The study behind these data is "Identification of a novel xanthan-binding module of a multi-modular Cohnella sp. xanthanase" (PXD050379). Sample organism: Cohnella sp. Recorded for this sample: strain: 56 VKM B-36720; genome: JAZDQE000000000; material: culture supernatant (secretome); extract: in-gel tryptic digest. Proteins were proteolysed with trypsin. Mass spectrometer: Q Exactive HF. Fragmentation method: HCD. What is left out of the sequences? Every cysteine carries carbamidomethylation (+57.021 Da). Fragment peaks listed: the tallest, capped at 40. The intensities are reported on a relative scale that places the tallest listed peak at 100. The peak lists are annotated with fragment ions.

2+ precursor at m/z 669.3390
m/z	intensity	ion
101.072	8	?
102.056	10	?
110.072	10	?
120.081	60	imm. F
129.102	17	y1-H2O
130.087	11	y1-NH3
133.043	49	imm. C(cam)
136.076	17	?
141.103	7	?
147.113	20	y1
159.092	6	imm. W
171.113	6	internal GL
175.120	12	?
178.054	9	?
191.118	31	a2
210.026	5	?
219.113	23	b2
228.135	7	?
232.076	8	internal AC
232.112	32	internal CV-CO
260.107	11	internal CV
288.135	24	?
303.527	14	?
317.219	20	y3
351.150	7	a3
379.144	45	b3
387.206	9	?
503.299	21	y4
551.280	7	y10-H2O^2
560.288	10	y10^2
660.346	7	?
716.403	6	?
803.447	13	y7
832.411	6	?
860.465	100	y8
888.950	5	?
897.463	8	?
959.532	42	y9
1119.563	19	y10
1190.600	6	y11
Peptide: FACVGSNVWGLK
Conf.: 99%
Mods: only the fixed ones
Elemental formula: C61H92N16O16S
Theoretical neutral mass: 1336.6598 Da
Bond coverage: 8 of 11
Source protein: Probable DNA-directed RNA polymerase subunit delta (rpoE, A0ABT6TPU6)
Location: 71-82
Neutral mass: 1336.663 Da
Order not fixed by the main ion series: S6-V8, G10-L11